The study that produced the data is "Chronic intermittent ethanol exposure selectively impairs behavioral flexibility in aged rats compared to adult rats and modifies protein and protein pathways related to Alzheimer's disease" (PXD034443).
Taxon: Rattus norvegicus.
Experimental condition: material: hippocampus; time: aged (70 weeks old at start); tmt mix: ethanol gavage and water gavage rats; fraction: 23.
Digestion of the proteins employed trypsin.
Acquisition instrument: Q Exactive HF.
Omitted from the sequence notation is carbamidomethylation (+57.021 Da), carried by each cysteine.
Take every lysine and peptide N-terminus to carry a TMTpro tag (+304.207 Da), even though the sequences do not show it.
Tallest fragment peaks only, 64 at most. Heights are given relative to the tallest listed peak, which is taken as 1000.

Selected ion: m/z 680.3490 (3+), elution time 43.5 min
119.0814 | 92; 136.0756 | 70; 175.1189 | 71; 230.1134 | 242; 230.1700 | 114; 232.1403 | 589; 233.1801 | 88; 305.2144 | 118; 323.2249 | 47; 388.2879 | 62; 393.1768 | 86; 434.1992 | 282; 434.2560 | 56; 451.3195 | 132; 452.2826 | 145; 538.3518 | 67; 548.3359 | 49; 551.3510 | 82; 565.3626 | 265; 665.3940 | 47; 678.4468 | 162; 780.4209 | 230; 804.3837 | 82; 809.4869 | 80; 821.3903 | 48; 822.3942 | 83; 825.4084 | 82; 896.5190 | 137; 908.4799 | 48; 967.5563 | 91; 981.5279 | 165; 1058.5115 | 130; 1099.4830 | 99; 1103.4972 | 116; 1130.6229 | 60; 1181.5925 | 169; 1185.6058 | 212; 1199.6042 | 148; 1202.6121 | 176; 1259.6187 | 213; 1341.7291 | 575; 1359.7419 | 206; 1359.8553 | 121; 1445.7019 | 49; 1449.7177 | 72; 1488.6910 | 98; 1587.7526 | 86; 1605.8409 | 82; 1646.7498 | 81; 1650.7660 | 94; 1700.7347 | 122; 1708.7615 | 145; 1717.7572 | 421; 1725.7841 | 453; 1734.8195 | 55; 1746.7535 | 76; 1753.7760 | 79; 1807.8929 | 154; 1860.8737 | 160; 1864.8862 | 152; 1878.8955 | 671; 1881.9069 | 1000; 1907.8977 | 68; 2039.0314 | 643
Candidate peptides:
1. FVNDYDKDSDGR | very high, 99%
Modifications: only the fixed ones
Molecular formula: C76[13C]14H137N19[15N]4O30
Theoretical neutral mass: 2038.0253 Da
Precursor error: -0.1 ppm
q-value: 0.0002
Precursor neutral mass: 2038.025 Da
Residues the ladder does not order: Y5-D6, K7-D8, S9-D10
Explained peaks:
119.0814 | 92 [unassigned]; 136.0756 | 70 [Imm-Y]; 175.1189 | 71 [y1]; 230.1134 | 242 [unassigned]; 230.1700 | 114 [unassigned]; 232.1403 | 589 [y2]; 233.1801 | 88 [unassigned]; 305.2144 | 118 [intact tag]; 323.2249 | 47 [unassigned]; 388.2879 | 62 [unassigned]; 393.1768 | 86 [unassigned]; 434.1992 | 282 [y4]; 434.2560 | 56 [unassigned]; 451.3195 | 132 [unassigned]; 452.2826 | 145 [b1]; 538.3518 | 67 [unassigned]; 548.3359 | 49 [unassigned]; 551.3510 | 82 [b2]; 565.3626 | 265 [unassigned]; 665.3940 | 47 [b3]; 678.4468 | 162 [unassigned]; 780.4209 | 230 [b4]; 804.3837 | 82 [unassigned]; 809.4869 | 80 [unassigned]; 821.3903 | 48 [unassigned]; 822.3942 | 83 [unassigned]; 825.4084 | 82 [unassigned]; 896.5190 | 137 [unassigned]; 908.4799 | 48 [unassigned]; 967.5563 | 91 [unassigned]; 981.5279 | 165 [y6]; 1058.5115 | 130 [b6]; 1099.4830 | 99 [unassigned]; 1103.4972 | 116 [unassigned]; 1130.6229 | 60 [unassigned]; 1181.5925 | 169 [unassigned]; 1185.6058 | 212 [unassigned]; 1199.6042 | 148 [unassigned]; 1202.6121 | 176 [unassigned]; 1259.6187 | 213 [y8]; 1341.7291 | 575 [unassigned]; 1359.7419 | 206 [unassigned]; 1359.8553 | 121 [unassigned]; 1445.7019 | 49 [unassigned]; 1449.7177 | 72 [unassigned]; 1488.6910 | 98 [y10]; 1587.7526 | 86 [y11]; 1605.8409 | 82 [b8]; 1646.7498 | 81 [unassigned]; 1650.7660 | 94 [unassigned]; 1700.7347 | 122 [unassigned]; 1708.7615 | 145 [unassigned]; 1717.7572 | 421 [unassigned]; 1725.7841 | 453 [unassigned]; 1734.8195 | 55 [unassigned]; 1746.7535 | 76 [unassigned]; 1753.7760 | 79 [unassigned]; 1807.8929 | 154 [b10]; 1860.8737 | 160 [unassigned]; 1864.8862 | 152 [unassigned]; 1878.8955 | 671 [unassigned]; 1881.9069 | 1000 [unassigned]; 1907.8977 | 68 [unassigned]; 2039.0314 | 643 [parent]